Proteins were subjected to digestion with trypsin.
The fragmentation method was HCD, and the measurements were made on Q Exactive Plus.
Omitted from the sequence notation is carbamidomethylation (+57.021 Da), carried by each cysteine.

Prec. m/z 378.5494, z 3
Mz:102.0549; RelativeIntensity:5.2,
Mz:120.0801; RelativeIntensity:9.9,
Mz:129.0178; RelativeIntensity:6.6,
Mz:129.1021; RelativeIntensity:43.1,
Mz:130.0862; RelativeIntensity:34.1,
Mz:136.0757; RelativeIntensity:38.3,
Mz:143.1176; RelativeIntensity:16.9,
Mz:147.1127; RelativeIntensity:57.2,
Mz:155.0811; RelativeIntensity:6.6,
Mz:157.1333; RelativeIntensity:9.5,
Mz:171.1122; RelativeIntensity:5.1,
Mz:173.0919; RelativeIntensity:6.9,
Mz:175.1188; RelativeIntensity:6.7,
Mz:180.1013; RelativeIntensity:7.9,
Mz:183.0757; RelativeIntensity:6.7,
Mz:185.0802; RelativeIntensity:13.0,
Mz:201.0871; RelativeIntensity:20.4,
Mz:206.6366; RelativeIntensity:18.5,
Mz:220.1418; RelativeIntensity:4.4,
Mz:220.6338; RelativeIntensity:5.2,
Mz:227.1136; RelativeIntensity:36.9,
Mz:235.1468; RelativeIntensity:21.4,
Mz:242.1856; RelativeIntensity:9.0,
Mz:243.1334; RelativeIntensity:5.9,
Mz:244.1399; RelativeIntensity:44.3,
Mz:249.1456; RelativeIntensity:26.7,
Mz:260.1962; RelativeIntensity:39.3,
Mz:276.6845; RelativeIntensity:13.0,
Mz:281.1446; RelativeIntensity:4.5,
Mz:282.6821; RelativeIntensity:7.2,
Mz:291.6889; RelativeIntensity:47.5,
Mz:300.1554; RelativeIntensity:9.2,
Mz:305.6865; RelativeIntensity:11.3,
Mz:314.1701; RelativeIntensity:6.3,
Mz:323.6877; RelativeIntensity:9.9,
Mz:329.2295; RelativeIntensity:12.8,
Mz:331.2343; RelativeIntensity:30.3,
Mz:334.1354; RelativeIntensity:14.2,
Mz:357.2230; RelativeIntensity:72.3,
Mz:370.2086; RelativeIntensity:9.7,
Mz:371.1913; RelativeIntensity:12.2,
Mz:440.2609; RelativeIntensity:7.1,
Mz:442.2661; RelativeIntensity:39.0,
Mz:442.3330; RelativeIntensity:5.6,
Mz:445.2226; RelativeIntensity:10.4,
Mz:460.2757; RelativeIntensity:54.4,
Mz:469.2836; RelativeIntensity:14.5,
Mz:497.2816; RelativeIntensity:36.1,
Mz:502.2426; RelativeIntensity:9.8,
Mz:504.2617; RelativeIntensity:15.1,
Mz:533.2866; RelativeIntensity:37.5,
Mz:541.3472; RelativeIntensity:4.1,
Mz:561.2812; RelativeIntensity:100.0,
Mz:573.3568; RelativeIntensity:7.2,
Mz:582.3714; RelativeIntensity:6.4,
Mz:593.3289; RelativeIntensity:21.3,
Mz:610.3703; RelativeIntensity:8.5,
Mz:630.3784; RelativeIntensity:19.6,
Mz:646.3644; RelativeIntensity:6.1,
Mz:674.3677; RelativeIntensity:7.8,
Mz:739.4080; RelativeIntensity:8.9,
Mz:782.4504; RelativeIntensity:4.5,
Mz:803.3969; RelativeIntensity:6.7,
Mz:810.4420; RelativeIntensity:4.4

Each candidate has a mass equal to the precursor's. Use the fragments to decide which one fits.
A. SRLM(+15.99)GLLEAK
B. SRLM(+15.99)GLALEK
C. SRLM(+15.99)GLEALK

Choose C, SRLM(+15.99)GLEALK. Tally of matched b and y ions: 10 for A, 10 for B and 13 for C.

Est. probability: 99%
Peak identities:
* 147.1127 = y(1)
* 260.1962 = y(2)
* 331.2343 = y(3)
* 460.2757 = y(4)
* 573.3568 = y(5)
* 630.3784 = y(6)
* 244.1399 = b(2)
* 357.2230 = b(3)
* 504.2617 = b(4)
* 561.2812 = b(5)
* 281.1446 = b(5)^2
* 674.3677 = b(6)
* 803.3969 = b(7)
* 129.1021 = y(1)-18
* 130.0862 = y(1)-17
* 242.1856 = y(2)-18
* 442.2661 = y(4)-18
* 227.1136 = b(2)-17
* 440.2609 = b(4)-64
* 497.2816 = b(5)-64
* 610.3703 = b(6)-64
* 739.4080 = b(7)-64
* 810.4420 = b(8)-64
* 329.2295 = a(3)
* 533.2866 = a(5)
* 646.3644 = a(6)
* 143.1176 = int GL-28
* 171.1122 = int GL
* 173.0919 = int EA-28
* 183.0757 = int EA-18
* 201.0871 = int EA
* 243.1334 = int LE
* 300.1554 = int GLE
* 314.1701 = int LEA
* 371.1913 = int GLEA
* 102.0549 = imm. E